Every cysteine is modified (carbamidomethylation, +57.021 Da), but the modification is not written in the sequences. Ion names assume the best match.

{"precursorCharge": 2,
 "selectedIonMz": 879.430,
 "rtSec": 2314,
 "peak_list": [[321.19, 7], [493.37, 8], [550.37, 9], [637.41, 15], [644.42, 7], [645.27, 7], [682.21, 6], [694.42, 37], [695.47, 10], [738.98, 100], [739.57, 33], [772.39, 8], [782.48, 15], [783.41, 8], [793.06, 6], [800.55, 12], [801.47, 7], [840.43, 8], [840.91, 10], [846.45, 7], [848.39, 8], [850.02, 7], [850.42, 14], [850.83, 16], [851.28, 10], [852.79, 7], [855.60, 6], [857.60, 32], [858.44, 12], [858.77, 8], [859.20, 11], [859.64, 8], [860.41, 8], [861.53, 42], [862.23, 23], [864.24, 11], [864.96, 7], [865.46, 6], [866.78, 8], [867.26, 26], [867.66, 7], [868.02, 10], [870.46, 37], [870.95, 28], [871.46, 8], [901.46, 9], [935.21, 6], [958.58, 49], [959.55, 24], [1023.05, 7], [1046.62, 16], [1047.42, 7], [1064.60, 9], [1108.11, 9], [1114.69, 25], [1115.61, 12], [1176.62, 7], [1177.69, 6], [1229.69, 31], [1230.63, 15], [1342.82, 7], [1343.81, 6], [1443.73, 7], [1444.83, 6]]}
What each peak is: y3 = 321.19 | y5 = 493.37 | y6 = 550.37 | y7 = 637.41 | b7 = 644.42 | y8 = 694.42 | y8 iso1 = 695.47 | b9-H2O = 782.48 | b9-H2O iso1 = 783.41 | b9 = 800.55 | b9 iso1 = 801.47 | y9-NH3 = 840.43 | y9 = 857.60 | y9 iso1 = 858.44 | precursor-H2O++ = 870.46 | b10 = 901.46 | y10 = 958.58 | y10 iso1 = 959.55 | b11-H2O = 1046.62 | b11 = 1064.60 | y12 = 1114.69 | y12 iso1 = 1115.61 | y13 = 1229.69 | y13 iso1 = 1230.63 | y14 = 1342.82 | y14 iso1 = 1343.81 | y15 = 1443.73 | y15 iso1 = 1444.83
Assignment: GASVTIDGVTYGSGTASSK (99%)
Chemical formula: C73H120N20O30 | Bonds covered: 11 of 18 | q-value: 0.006 | Protein match: Microprocessor complex subunit DGCR8 (DGCR8, Q8WYQ5) | Location: 543-561 | Protein's organism: Homo sapiens | Specificity: one end was not made by the enzyme | Order taken from the database: G1-V4, G8-V9, T15-A16, S17-K19

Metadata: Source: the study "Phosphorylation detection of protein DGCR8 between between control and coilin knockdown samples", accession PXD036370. The sample material stems from Homo sapiens. Recorded for this sample: material: DGCR8 protein gel band; genotype: coilin knockdown; extract: in-gel tryptic digest. The protease used was trypsin. Acquired on Orbitrap Fusion with CID. Low-resolution MS/MS; allow 0.5 m/z on fragment masses.